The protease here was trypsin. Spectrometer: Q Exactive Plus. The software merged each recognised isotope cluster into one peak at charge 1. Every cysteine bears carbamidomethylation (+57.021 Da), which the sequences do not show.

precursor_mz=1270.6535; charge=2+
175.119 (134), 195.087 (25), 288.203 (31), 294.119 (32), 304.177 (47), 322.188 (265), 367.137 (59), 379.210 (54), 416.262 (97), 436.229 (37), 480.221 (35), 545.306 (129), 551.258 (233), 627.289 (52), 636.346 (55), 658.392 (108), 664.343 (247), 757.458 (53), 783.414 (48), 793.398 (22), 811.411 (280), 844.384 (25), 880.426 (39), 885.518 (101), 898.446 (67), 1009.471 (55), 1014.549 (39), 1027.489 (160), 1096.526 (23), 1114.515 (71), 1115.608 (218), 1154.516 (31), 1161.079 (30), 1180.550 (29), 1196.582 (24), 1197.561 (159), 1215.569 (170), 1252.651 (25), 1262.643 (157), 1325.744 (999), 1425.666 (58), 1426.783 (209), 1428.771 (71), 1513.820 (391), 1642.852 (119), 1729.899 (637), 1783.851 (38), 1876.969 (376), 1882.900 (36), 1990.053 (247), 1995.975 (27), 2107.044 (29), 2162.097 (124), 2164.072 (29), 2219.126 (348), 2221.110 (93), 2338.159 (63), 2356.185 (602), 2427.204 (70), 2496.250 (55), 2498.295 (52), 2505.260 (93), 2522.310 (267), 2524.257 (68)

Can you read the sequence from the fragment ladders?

Precursor neutral mass is 2539.292 Da (m/z 1270.6535, charge state 2+).

From the C-terminus, the y series, with water plus one proton (19.018) as its origin:
y1 175.119: +156.101 = R
y2 288.203: +113.084 = L/I
y3 416.262: +128.059 = Q
y4 545.306: +129.044 = E
y5 658.392: +113.086 = L/I
y6 757.458: +99.066 = V
y7 885.518: +128.060 = Q
y9 1115.608: +230.090 = a gap, perhaps E + T, or M + V
y11 1325.744: +210.136 = a gap, perhaps L/I + P
y12 1426.783: +101.039 = T
y13 1513.820: +87.037 = S
y15 1729.899: +216.079 = a gap, perhaps D + T, or E + S
y16 1876.969: +147.070 = F
y17 1990.053: +113.084 = L/I
y19 2162.097: +172.044 = a gap, perhaps D + G
y20 2219.126: +57.029 = G
y21 2356.185: +137.059 = H
y22 2427.204: +71.019 = A
From the last y ion up to MH+: 113.10 = L/I

Starting from a proton (1.007), the b series reads from the N-terminus:
b? 322.188: +321.181 = an unread stretch
b? 379.210: +57.022 = G
b? 436.229: +57.019 = G
b? 551.258: +115.029 = D
b? 664.343: +113.085 = L/I
b? 811.411: +147.068 = F
b? 898.446: +87.035 = S
b? 1027.489: +129.043 = E
b? 1114.515: +87.026 = S
b? 1215.569: +101.054 = T
b? 1783.851: +568.282 = an unread stretch

The steps fix LAHGGDLFSEST<210.136><230.090>QVLEQLR, where a mass stands for residues that they leave open. Leu and Ile weigh the same, so both are written L.

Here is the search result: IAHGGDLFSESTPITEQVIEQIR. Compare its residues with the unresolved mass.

210.136 Da is PI, whose residues add up to 210.137.
230.090 Da is TE, whose residues add up to 230.090.
Total: 2539.292 Da calculated, 2539.292 Da from the precursor.

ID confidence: almost certain, 99%
Fragment matches: 1325.744: y11; 1729.899: y15; 2356.185: y21; 1513.820: y13; 1876.969: y16; 2219.126: y20; 811.411: b8; 322.188: b3; 664.343: b7; 1990.053: y17; 551.258: b6; 1115.608: y9; 1426.783: y12; 1215.569: b12; 1027.489: b10; 1197.561: b12-H2O; 175.119: y1; 545.306: y4; 2162.097: y19; 658.392: y5; 885.518: y7; 416.262: y3; 1114.515: b11; 2427.204: y22; 898.446: b9; 2338.159: y21-H2O; 367.137: int HGGD; 1009.471: b10-H2O; 636.346: a7; 379.210: b4; 757.458: y6; 783.414: a8; 304.177: b3-H2O; 880.426: b9-H2O; 1783.851: b17; 436.229: b5; 288.203: y2; 2107.044: b20-H2O; 195.087: int HG; 793.398: b8-H2O